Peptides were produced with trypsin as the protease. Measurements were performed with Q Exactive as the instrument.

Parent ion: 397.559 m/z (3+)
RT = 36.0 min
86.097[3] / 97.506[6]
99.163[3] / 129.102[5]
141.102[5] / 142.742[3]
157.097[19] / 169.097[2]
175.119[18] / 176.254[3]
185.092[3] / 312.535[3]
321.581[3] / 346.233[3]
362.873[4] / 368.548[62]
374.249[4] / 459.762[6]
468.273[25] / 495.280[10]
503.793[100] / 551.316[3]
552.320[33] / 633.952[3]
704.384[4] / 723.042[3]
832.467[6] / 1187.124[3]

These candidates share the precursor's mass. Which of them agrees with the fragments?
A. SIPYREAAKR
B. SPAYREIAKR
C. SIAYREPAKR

Best fit: B

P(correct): 0.99
Fragment ions: y1 = 175.119, y3 = 374.249, y7^2 = 468.273, y8^2 = 503.793, y9^2 = 552.320, y9^3 = 368.548, b2 = 185.092, y7-NH3^2 = 459.762, y8-NH3^2 = 495.280, a2 = 157.097, PA-CO internal = 141.102, PA internal = 169.097, imm(L/I) = 86.097